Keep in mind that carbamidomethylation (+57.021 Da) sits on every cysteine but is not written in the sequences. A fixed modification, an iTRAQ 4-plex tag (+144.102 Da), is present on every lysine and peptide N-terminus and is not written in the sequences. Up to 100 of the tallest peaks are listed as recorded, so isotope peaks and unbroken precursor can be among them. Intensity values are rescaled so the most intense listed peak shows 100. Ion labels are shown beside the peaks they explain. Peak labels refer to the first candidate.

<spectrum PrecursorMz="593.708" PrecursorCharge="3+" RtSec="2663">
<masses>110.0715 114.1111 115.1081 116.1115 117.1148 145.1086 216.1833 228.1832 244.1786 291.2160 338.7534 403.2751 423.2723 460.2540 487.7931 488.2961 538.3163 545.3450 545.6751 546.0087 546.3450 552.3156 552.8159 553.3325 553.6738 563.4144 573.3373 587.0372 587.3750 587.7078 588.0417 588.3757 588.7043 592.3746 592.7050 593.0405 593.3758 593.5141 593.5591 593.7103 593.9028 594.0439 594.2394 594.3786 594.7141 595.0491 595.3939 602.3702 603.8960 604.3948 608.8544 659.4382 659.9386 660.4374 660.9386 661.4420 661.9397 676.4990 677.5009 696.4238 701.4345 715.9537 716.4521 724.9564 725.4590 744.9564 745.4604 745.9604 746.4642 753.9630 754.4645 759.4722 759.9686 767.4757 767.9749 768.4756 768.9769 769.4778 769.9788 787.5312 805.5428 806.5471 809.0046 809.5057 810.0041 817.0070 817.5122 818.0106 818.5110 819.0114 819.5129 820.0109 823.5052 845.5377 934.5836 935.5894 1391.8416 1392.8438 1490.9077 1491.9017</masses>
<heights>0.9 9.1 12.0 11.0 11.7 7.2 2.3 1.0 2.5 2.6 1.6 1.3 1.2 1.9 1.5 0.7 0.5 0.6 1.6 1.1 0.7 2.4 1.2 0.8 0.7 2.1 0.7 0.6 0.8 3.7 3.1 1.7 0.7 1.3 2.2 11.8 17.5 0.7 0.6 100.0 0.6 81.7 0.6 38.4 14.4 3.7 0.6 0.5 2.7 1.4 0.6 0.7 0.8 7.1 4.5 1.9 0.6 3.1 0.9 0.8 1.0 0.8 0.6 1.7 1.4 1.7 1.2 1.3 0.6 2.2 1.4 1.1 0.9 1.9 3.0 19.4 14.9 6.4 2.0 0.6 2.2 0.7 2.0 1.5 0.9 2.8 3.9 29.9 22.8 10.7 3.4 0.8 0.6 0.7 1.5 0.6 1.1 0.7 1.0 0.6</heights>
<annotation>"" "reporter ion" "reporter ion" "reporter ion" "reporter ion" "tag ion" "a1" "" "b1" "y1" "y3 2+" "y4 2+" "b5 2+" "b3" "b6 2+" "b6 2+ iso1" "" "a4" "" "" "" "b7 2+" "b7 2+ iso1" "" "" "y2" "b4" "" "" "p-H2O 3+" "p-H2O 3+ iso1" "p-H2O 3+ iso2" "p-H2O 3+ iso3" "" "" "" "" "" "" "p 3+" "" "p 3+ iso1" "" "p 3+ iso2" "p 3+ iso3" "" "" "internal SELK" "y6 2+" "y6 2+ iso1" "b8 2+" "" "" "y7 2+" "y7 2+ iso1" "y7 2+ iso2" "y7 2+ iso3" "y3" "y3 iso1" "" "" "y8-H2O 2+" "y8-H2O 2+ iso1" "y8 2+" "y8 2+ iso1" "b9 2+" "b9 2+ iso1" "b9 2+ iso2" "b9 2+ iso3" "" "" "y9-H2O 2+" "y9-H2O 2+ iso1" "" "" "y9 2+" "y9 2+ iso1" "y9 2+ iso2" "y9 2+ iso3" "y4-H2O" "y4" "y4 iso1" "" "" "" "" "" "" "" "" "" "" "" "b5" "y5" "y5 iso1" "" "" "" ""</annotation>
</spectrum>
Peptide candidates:
  VSELKEELKK (0.99)
Modifications: only the fixed ones | Theoretical neutral mass: 1778.1001 Da | Matched intensity: 74% | Bonds covered: 9 of 9 | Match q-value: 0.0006

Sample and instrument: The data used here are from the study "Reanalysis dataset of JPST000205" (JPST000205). Material from Homo sapiens was analysed. Sample details: strain: HCT116; material: cells; health: colorectal cancer; itraq mix: metastatic clone (116, 117) vs non-metastatic parent clone (114, 115). Protein digestion was performed with trypsin. The instrument in this experiment was LTQ Orbitrap Velos.